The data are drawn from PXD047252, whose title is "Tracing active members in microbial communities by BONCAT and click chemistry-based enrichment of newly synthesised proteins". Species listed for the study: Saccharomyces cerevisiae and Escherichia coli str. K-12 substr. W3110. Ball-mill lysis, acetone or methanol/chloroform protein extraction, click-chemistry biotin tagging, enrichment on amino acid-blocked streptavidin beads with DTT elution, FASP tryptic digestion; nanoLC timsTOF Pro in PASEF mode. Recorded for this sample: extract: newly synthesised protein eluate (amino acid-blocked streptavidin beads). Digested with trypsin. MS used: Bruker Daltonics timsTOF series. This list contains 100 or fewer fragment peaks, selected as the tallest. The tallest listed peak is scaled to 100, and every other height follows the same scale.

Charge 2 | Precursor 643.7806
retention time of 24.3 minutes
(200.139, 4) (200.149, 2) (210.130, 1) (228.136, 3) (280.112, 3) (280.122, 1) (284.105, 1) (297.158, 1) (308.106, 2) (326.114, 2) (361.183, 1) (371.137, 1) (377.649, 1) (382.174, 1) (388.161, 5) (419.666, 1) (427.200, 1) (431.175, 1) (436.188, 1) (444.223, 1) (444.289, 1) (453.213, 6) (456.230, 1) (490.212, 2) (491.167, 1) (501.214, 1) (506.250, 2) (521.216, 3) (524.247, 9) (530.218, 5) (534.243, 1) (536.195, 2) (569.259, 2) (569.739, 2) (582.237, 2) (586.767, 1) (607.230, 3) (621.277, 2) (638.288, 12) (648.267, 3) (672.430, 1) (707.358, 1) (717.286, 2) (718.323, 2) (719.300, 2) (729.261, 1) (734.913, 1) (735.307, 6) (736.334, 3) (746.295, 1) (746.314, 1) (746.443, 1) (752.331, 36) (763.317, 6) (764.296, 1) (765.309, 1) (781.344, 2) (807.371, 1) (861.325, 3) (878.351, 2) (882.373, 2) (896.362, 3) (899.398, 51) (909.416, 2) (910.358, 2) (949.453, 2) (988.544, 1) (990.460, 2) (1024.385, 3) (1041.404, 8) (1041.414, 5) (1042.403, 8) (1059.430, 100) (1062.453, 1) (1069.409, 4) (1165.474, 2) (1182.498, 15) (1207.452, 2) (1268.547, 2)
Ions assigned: [(453.213, "y3+ +RDY"), (524.247, "y4+ +A"), (638.288, "y5+ +N"), (752.331, "y6+ +N"), (899.398, "y7+ +F"), (1059.430, "y8+ +C(cam)"), (530.218, "y8++"), (586.767, "y9++ +I"), (228.136, "b2+ +NI"), (388.161, "b3+ +C(cam)"), (763.317, "b6+ +FNN"), (990.460, "b8+ +AR"), (436.188, "y3-NH3+"), (735.307, "y6-NH3+"), (882.373, "y7-NH3+"), (1041.414, "y8-H2O+"), (1042.403, "y8-NH3+"), (521.216, "y8-H2O++"), (371.137, "b3-NH3+"), (746.295, "b6-NH3+"), (200.139, "a2+"), (280.112, "int(C(cam)F-CO)"), (308.106, "int(C(cam)F)"), (456.230, "int(NNAR)"), (536.195, "int(C(cam)FNN)")]
Suggested sequence: NIC(cam)FNNARDY - confident, 99%
Modifications: carbamidomethylation on C3 | Monoisotopic mass: 1285.5510 Da | Intensity explained: 72% | Cleavages seen: 8 of 9 | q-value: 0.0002 | Observed mass: 1285.547 Da | Termini: one end was not made by the enzyme